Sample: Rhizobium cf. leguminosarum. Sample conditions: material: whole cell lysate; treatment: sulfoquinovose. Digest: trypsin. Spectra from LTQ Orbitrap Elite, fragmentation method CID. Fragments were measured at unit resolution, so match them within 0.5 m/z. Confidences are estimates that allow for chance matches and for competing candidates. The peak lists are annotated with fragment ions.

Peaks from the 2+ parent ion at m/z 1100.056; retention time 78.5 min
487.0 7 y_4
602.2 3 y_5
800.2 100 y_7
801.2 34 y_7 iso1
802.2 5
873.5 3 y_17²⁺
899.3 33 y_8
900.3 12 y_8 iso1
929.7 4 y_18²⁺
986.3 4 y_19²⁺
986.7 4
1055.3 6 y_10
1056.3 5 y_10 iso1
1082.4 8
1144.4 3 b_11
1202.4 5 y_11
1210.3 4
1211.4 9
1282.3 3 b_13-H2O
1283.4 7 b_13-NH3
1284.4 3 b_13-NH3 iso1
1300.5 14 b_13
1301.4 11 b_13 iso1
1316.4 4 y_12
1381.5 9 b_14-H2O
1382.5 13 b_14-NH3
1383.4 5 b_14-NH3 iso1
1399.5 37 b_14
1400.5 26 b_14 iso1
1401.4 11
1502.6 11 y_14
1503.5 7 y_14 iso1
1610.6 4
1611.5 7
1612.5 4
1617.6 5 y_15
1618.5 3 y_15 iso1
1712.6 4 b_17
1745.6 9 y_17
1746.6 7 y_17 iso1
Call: VQLIGADGENM(ox)GVVPTDQALR (confident, 99%)
Modifications: oxidation on M11 | Chemical formula: C92H155N27O33S | Calculated mass: 2198.1001 Da | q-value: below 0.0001 | Source protein: Translation initiation factor IF-3 (infC, B5ZXR7) | Location: 26-46 | Residues whose order the peaks leave open: V1-Q2, G5-A6, G8-E9, G12-V13, P15-T16, Q18-R21